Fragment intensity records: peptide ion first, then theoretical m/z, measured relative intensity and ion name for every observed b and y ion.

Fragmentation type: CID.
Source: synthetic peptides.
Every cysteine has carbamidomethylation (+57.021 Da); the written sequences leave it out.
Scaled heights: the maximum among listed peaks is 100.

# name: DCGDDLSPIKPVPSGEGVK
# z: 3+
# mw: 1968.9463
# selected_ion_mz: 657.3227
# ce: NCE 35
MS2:
    productMz=276.065; int=7; label=b2
    productMz=337.179; int=2; label=y7++
    productMz=435.240; int=3; label=y9++
    productMz=448.113; int=2; label=b4
    productMz=499.287; int=4; label=y10++
    productMz=563.140; int=3; label=b5
    productMz=576.299; int=2; label=y6
    productMz=599.774; int=1; label=b11++
    productMz=604.356; int=14; label=y12++
    productMz=647.872; int=19; label=y13++
    productMz=649.308; int=9; label=b12++
    productMz=673.352; int=15; label=y7
    productMz=676.224; int=3; label=b6
    productMz=704.414; int=11; label=y14++
    productMz=761.927; int=10; label=y15++
    productMz=763.256; int=6; label=b7
    productMz=772.420; int=1; label=y8
    productMz=819.441; int=9; label=y16++
    productMz=847.952; int=100; label=y17++
    productMz=869.473; int=9; label=y9
    productMz=973.393; int=3; label=b9
    productMz=1101.488; int=1; label=b10

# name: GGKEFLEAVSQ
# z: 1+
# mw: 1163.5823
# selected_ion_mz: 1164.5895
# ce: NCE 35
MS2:
    productMz=372.188; int=2; label=b4
    productMz=519.256; int=4; label=b5
    productMz=632.340; int=14; label=b6
    productMz=646.341; int=1; label=y6
    productMz=761.383; int=19; label=b7
    productMz=793.409; int=1; label=y7
    productMz=832.420; int=19; label=b8
    productMz=931.488; int=100; label=b9
    productMz=1018.520; int=38; label=b10
    productMz=1050.547; int=2; label=y9

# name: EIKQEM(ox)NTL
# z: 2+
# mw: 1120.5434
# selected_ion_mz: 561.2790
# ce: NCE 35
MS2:
    productMz=233.150; int=11; label=y2
    productMz=243.134; int=11; label=b2
    productMz=347.193; int=14; label=y3
    productMz=371.229; int=5; label=b3
    productMz=440.216; int=24; label=y7++
    productMz=445.208; int=5; label=b7++
    productMz=494.228; int=19; label=y4
    productMz=495.732; int=100; label=b8++
    productMz=496.758; int=5; label=y8++
    productMz=499.287; int=5; label=b4
    productMz=623.271; int=5; label=y5
    productMz=628.330; int=8; label=b5
    productMz=751.329; int=22; label=y6
    productMz=775.365; int=16; label=b6
    productMz=879.424; int=43; label=y7
    productMz=889.408; int=11; label=b7
    productMz=990.456; int=3; label=b8